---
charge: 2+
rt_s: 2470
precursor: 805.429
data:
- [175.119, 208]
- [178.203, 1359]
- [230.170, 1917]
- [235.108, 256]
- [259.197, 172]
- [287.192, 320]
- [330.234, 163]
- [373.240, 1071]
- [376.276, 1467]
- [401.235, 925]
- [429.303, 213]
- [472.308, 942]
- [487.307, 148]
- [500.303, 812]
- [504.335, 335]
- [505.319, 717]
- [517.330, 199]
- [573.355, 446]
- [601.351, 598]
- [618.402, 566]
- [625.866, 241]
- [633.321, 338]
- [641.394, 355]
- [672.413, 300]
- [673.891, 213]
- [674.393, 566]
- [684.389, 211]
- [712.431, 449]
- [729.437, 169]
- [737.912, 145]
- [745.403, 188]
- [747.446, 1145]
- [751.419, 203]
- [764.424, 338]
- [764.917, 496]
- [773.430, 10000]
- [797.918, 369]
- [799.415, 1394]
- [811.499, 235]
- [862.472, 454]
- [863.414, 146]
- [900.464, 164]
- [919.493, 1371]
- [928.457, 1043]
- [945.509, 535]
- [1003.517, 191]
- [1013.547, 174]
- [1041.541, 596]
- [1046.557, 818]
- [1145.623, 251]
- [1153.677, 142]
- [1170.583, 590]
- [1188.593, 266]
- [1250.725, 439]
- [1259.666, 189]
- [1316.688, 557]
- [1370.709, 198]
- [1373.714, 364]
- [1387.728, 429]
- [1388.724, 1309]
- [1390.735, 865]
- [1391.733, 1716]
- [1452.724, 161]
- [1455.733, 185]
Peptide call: [+229.1629]-GNVTM[+15.9949]DEIEK[+229.1629], very high
Modified residues: a TMT 6/10/11-plex tag on the N-terminus, oxidation on M5 and a TMT 6/10/11-plex tag on K10
Calculated mass: 1608.8435 Da
Share of listed intensity explained: 64%
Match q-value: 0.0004
Source protein: Phosphatidylcholine translocator ABCB4 (Abcb4, P21440)
Location: 492-501
Stretches of unproven order: none
Fragment ions: y1 = 376.28, y2 = 505.32, y3 = 618.40, y4 = 747.45, y5 = 862.47, b1 = 287.19, b2 = 401.24, b3 = 500.30, b4 = 601.35, b6 = 863.41, y2-H2O = 487.31, y4-H2O = 729.44, y6-CH4SO = 945.51, y7-CH4SO = 1046.56, y8-CH4SO = 1145.62, y9-CH4SO = 1259.67, b5-CH4SO = 684.39, b6-CH4SO = 799.42, b7-CH4SO = 928.46, b8-CH4SO = 1041.54, b9-CH4SO = 1170.58, a1 = 259.20, a2 = 373.24, a3 = 472.31, a4 = 573.36, prec-CH4SO++ = 773.43, tag ion = 230.17

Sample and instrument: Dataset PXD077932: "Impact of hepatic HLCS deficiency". The specimen is from Mus musculus. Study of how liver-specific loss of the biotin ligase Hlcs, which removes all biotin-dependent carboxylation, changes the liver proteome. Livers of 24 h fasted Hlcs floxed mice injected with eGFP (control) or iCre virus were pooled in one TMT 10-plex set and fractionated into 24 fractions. Sample details: run type: fraction series; material: liver; genotype: Hlcs floxed; time: 24 h fasted; tmt mix: eGFP-injected control and iCre-injected Hlcs liver knockout; fraction: 21. Proteins were cut into peptides with trypsin. The measurements used Orbitrap Fusion Lumos as the mass spectrometer and HCD for fragmentation.